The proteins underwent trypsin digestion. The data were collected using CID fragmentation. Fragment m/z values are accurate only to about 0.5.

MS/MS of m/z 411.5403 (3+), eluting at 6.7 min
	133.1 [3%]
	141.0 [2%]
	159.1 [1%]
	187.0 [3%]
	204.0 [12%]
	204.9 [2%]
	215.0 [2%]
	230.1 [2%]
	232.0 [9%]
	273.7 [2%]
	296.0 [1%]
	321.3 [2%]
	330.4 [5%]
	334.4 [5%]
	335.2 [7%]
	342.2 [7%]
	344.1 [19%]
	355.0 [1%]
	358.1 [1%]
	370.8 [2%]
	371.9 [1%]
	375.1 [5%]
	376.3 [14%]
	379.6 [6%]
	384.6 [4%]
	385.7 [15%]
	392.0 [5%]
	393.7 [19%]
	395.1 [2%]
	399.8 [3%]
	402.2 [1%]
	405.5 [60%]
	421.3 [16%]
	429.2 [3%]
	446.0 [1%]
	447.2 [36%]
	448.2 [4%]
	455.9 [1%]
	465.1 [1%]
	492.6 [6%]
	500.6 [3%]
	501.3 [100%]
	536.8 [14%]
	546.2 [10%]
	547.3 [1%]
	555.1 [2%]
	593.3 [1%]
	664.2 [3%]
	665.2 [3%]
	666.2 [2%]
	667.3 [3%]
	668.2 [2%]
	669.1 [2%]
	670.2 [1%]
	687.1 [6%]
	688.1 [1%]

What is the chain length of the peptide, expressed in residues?
Length: 9 residues.

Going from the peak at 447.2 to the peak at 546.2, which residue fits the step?
Difference 99.0, in line with valine (V) (residue mass 99.1).

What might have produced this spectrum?
  C[Carbamidomethyl]AC[Carbamidomethyl]ASHVAK[TMT6plex]	99%

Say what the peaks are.
376.3 → y1
447.2 → y2
546.2 → y3
342.2 → y4++
385.7 → y5++
421.3 → y6++
501.3 → y7++
536.8 → y8++
232.0 → b2
392.0 → b3
687.1 → b6
344.1 → b6++
393.7 → b7++
204.0 → a2
405.5 → prec-H2O+++
448.2 → y2 13C
547.3 → y3 13C
688.1 → b6 13C

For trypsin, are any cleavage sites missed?
Zero.

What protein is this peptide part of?
Drebrin (DBN1, Q16643, Homo sapiens), residues 96 to 104; the same sequence is also encoded elsewhere (other genes: 1).